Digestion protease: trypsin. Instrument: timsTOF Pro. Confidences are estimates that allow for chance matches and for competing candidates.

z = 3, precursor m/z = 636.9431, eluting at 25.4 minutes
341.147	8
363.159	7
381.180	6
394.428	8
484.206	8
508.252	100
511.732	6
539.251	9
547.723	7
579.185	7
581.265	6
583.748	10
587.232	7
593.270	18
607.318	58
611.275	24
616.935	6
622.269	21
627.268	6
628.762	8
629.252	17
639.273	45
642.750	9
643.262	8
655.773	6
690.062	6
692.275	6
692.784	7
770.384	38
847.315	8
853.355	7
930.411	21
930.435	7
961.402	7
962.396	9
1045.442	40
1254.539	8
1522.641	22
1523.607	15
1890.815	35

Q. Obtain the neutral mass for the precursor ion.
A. 1907.807 Da, from (m/z − 1.00728) × 3.

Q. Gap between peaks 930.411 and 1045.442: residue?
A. The residue matching the gap of 115.031 is aspartate (D), residue mass 115.027.

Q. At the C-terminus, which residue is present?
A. R, arginine.

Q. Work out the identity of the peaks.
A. y4 (508.25), y5 (607.32), y6 (770.38), y7 (930.41), y8 (1045.44), y12 (1522.64), b5 (639.27), y10-NH3++ (627.27), b4-H2O (484.21), b8-H2O (961.40), b10-H2O++ (642.75), b11-NH3++ (692.78), a5 (611.28), internal PQD (341.15), internal YVFE (539.25)

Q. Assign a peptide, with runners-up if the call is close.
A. EEKDHPQDC[Carbamidomethyl]YVFEGR (confidence 99%)

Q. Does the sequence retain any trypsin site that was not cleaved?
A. 1 missed, following K3.